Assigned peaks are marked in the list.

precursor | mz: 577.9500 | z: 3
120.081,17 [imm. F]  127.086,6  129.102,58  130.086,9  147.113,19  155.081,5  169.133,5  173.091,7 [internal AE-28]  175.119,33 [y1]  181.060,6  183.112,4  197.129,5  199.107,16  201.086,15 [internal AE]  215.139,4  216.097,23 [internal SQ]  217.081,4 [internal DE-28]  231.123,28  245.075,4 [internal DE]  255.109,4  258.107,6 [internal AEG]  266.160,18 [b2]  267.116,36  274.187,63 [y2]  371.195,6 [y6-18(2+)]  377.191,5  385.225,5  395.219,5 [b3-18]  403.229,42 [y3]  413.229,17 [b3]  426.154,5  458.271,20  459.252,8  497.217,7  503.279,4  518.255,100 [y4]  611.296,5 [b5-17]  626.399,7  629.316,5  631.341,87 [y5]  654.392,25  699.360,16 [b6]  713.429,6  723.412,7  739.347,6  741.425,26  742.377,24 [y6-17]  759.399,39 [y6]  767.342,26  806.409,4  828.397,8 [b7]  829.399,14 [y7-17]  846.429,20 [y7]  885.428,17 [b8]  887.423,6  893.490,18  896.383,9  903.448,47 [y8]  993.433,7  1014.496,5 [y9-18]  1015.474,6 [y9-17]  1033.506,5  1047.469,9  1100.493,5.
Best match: KHFSQAEGSQLDEVR at M+1 90%
Formula: C73H115N23O26 | Bonds covered: 11 of 14 | Protein: E3 ubiquitin-protein transferase MAEA (MAEA, Q7L5Y9) | Taxon: Homo sapiens | Measured neutral mass: 1730.828 Da (M+1 peak) | Stretches of unproven order: K1-H2, S4-A6

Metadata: Sample from Homo sapiens. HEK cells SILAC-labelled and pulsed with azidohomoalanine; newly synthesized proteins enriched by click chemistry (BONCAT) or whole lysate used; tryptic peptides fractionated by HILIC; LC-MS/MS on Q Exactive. Experimental condition: material: cultured cells; fraction: HILIC fraction 13. Digestion: trypsin. Fragmentation type: HCD.